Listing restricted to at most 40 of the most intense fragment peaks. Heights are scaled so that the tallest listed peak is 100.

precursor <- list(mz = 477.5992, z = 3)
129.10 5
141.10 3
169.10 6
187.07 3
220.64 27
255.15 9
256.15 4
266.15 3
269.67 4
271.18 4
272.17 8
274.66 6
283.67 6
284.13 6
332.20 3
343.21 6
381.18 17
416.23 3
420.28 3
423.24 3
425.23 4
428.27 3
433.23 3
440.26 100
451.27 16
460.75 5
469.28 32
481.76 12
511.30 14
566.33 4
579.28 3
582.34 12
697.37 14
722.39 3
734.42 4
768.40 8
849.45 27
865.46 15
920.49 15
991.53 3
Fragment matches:
272.17 y2
343.21 y3
440.26 y4
220.64 y4^2+
511.30 y5
256.15 y5^2+
582.34 y6
697.37 y7
768.40 y8
865.46 y9
433.23 y9^2+
481.76 y10^2+
271.18 b3
469.28 b5
566.33 b6
283.67 b6^2+
332.20 b7^2+
734.42 b8
849.45 b9
425.23 b9^2+
920.49 b10
460.75 b10^2+
991.53 b11
255.15 y2-NH3
423.24 y4-NH3
451.27 b5-H2O
274.66 b6-H2O^2+
416.23 b9-H2O^2+
141.10 internal-AP-CO
169.10 internal-AP
187.07 internal-AD
266.15 internal-PPA
284.13 internal-PAD
381.18 internal-PPAD
579.28 internal-PTPPAD
Candidate peptides:
- KAAPTPPADAAPAPR | 0.99
Modified residues: none; Molecular formula: C63H103N19O19; Theoretical neutral mass: 1429.7678 Da; Mass error: +5.6 ppm; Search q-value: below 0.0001; Source protein: Translation initiation factor IF-2 (infB, A0A4P6HNW6); Protein positions: 75-89; Measured neutral mass: 1429.776 Da; Residues whose order the peaks leave open: K1-A3, P4-T5, P14-R15

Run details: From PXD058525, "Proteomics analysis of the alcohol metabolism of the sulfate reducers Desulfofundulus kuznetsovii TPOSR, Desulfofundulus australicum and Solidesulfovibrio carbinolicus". Experimental condition: material: cells; genotype: wild type; treatment: electron donor: ethanol; dose: 20 mM; medium: sulfate basal medium with cobalt and vitamin B12; time: mid-exponential phase. The protease used was trypsin. The peptide ions were fragmented by HCD; the mass spectrometer was Orbitrap Exploris 480.